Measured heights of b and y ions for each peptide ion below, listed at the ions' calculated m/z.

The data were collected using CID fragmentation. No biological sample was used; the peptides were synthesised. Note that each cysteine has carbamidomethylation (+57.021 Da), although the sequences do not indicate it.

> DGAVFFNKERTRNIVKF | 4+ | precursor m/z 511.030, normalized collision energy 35
166.086 | 2077 <y1>
173.056 | 5478 <b2>
197.128 | 113 <y3^2+>
244.093 | 9999 <b3>
259.497 | 59 <y6^3+>
293.180 | 61 <y7^3+>
294.181 | 859 <y2>
343.161 | 2544 <b4>
345.214 | 608 <y8^3+>
388.228 | 7 <y9^3+>
388.742 | 635 <y6^2+>
388.865 | 635 <b10^3+>
393.250 | 359 <y3>
422.547 | 122 <b11^3+>
430.926 | 431 <y10^3+>
439.266 | 458 <y7^2+>
440.222 | 420 <b8^2+>
474.581 | 1374 <b12^3+>
490.230 | 1193 <b5>
504.743 | 140 <b9^2+>
506.334 | 8 <y4>
512.595 | 715 <b13^3+>
517.317 | 316 <y8^2+>
582.793 | 479 <b10^2+>
583.313 | 987 <b15^3+>
620.377 | 5385 <y5>
637.298 | 1058 <b6>
642.695 | 2678 <y16^3+>
702.907 | 4321 <y11^2+>
711.368 | 93 <b12^2+>
751.341 | 130 <b7>
768.389 | 1618 <b13^2+>
776.441 | 3728 <y12^2+>
776.478 | 3728 <y6>
849.976 | 1355 <y13^2+>
874.466 | 976 <b15^2+>
877.525 | 14 <y7>
879.436 | 67 <b8>
899.510 | 34 <y14^2+>
935.028 | 15 <y15^2+>
963.539 | 21 <y16^2+>
1008.479 | 80 <b9>
1033.626 | 15 <y8>
1162.669 | 7 <y9>

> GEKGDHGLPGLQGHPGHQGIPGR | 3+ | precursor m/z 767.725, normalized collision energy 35
232.140 | 65 <y2>
244.111 | 389 <b5^2+>
314.182 | 310 <y6^2+>
315.166 | 871 <b3>
329.193 | 1824 <y3>
341.151 | 840 <b7^2+>
372.188 | 896 <b4>
411.222 | 987 <y8^2+>
442.277 | 258 <y4>
446.220 | 331 <b9^2+>
459.749 | 2600 <y9^2+>
487.215 | 1467 <b5>
499.299 | 2018 <y5>
528.278 | 396 <y10^2+>
531.272 | 412 <b11^2+>
595.302 | 1395 <b12^2+>
623.812 | 827 <b13^2+>
624.274 | 2575 <b6>
627.357 | 1394 <y6>
681.295 | 2138 <b7>
692.342 | 9999 <b14^2+>
705.871 | 5058 <y14^2+>
754.397 | 6489 <y15^2+>
794.379 | 1982 <b8>
810.940 | 867 <y16^2+>
821.438 | 1463 <y8>
837.908 | 782 <b17^2+>
839.450 | 2810 <y17^2+>
891.432 | 909 <b9>
901.938 | 737 <b18^2+>
907.980 | 4421 <y18^2+>
918.490 | 5922 <y9>
930.448 | 1166 <b19^2+>
948.453 | 252 <b10>
994.004 | 2710 <y20^2+>
1035.517 | 648 <b21^2+>
1055.549 | 666 <y10>
1061.537 | 1002 <b11>
1064.028 | 1323 <b22^2+>
1112.571 | 458 <y11>
1189.596 | 463 <b12>
1240.629 | 162 <y12>
1246.617 | 443 <b13>
1383.676 | 737 <b14>
1507.788 | 52 <y15>

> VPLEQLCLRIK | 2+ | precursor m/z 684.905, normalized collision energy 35
197.128 | 92 <b2>
260.197 | 292 <y2>
310.213 | 189 <b3>
345.210 | 34 <y5^2+>
416.298 | 716 <y3>
439.255 | 579 <b4>
465.781 | 268 <y7^2+>
529.382 | 577 <y4>
530.303 | 716 <y8^2+>
555.310 | 1409 <b9^2+>
567.314 | 458 <b5>
586.845 | 1146 <y9^2+>
611.852 | 1242 <b10^2+>
635.371 | 9999 <y10^2+>
680.398 | 19 <b6>
689.413 | 1081 <y5>
802.497 | 1593 <y6>
840.428 | 249 <b7>
930.555 | 2029 <y7>
953.512 | 420 <b8>
1059.598 | 1326 <y8>
1109.614 | 832 <b9>
1172.682 | 1061 <y9>
1222.698 | 676 <b10>
1269.735 | 151 <y10>

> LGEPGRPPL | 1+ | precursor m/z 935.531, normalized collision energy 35
300.155 | 48 <b3>
326.207 | 1152 <y3>
397.208 | 37 <b4>
454.230 | 49 <b5>
482.309 | 162 <y4>
539.330 | 12 <y5>
610.331 | 6835 <b6>
636.383 | 9999 <y6>
707.383 | 77 <b7>
765.425 | 188 <y7>
804.436 | 83 <b8>
822.447 | 2146 <y8>

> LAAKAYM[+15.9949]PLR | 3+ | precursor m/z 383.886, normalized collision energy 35
175.119 | 253 <y1>
185.128 | 971 <b2>
192.634 | 3 <b4^2+>
193.132 | 65 <y3^2+>
228.152 | 57 <b5^2+>
256.166 | 69 <b3>
266.649 | 71 <y4^2+>
288.203 | 35 <y2>
309.684 | 17 <b6^2+>
348.181 | 64 <y5^2+>
385.256 | 5 <y3>
431.728 | 12 <b8^2+>
447.747 | 213 <y7^2+>
455.298 | 39 <b5>
483.266 | 9999 <y8^2+>
488.270 | 17 <b9^2+>
518.784 | 6030 <y9^2+>
532.291 | 46 <y4>
618.361 | 46 <b6>
695.354 | 40 <y5>
765.396 | 29 <b7>
766.392 | 172 <y6>
862.449 | 4 <b8>
894.487 | 3 <y7>

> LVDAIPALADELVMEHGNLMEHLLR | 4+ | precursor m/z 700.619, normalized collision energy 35
213.160 | 121 <b2>
269.677 | 4 <y4^2+>
288.203 | 2 <y2>
304.509 | 2 <y7^3+>
328.187 | 134 <b3>
334.198 | 3 <y5^2+>
342.524 | 2 <y8^3+>
399.224 | 266 <b4>
401.287 | 9 <y3>
407.217 | 9 <y10^3+>
450.231 | 6 <y11^3+>
456.260 | 14 <y7^2+>
512.308 | 489 <b5>
513.282 | 155 <y8^2+>
538.346 | 8 <y4>
541.792 | 31 <y9^2+>
564.629 | 6 <y14^3+>
607.643 | 22 <y15^3+>
609.361 | 23 <b6>
610.322 | 36 <y10^2+>
645.985 | 28 <y16^3+>
667.389 | 22 <y5>
669.664 | 96 <y17^3+>
674.843 | 75 <y11^2+>
680.398 | 38 <b7>
707.359 | 28 <y18^3+>
731.038 | 35 <y19^3+>
740.363 | 42 <y12^2+>
763.389 | 9999 <y20^3+>
789.898 | 56 <y13^2+>
793.482 | 14 <b8>
801.084 | 1031 <y21^3+>
824.763 | 324 <y22^3+>
838.091 | 1 <b23^3+>
846.440 | 39 <y14^2+>
859.445 | 2 <b16^2+>
875.785 | 11 <b24^3+>
887.956 | 8 <b17^2+>
896.128 | 160 <y24^3+>
910.961 | 76 <y15^2+>
944.977 | 16 <b18^2+>
968.474 | 117 <y16^2+>
979.546 | 3 <b10>
1001.519 | 28 <b19^2+>
1003.993 | 203 <y17^2+>
1025.556 | 7 <y8>
1060.535 | 143 <y18^2+>
1067.040 | 5 <b20^2+>
1082.578 | 4 <y9>
1096.054 | 75 <y19^2+>
1108.589 | 8 <b11>
1144.580 | 2219 <y20^2+>
1201.122 | 18 <y21^2+>
1221.672 | 2 <b12>
1236.641 | 12 <y22^2+>
1320.741 | 2 <b13>
1348.679 | 2 <y11>

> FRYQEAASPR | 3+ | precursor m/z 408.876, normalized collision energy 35
175.119 | 204 <y1>
180.106 | 135 <y3^2+>
215.624 | 529 <y4^2+>
234.124 | 24 <b3^2+>
251.143 | 573 <y5^2+>
272.172 | 1235 <y2>
298.153 | 834 <b4^2+>
304.177 | 528 <b2>
315.664 | 229 <y6^2+>
359.204 | 4619 <y3>
362.674 | 3049 <b5^2+>
398.193 | 9999 <b6^2+>
430.241 | 8505 <y4>
433.711 | 2597 <b7^2+>
461.225 | 365 <y8^2+>
467.240 | 155 <b3>
477.227 | 479 <b8^2+>
501.278 | 2707 <y5>
539.275 | 166 <y9^2+>
595.299 | 770 <b4>
630.321 | 579 <y6>
724.341 | 1023 <b5>
758.379 | 1 <y7>
795.378 | 344 <b6>
866.416 | 56 <b7>
953.448 | 6 <b8>

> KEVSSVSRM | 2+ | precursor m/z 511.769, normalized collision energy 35
150.058 | 49 <y1>
246.634 | 28 <y4^2+>
258.145 | 874 <b2>
266.142 | 31 <b5^2+>
290.150 | 13 <y5^2+>
306.159 | 270 <y2>
357.213 | 1489 <b3>
359.193 | 58 <b7^2+>
383.200 | 238 <y7^2+>
393.191 | 1741 <y3>
437.243 | 2571 <b8^2+>
444.245 | 519 <b4>
447.721 | 398 <y8^2+>
492.260 | 1401 <y4>
531.277 | 232 <b5>
579.292 | 2210 <y5>
630.346 | 638 <b6>
666.324 | 6869 <y6>
717.378 | 135 <b7>
765.392 | 9999 <y7>
873.479 | 101 <b8>
894.435 | 8930 <y8>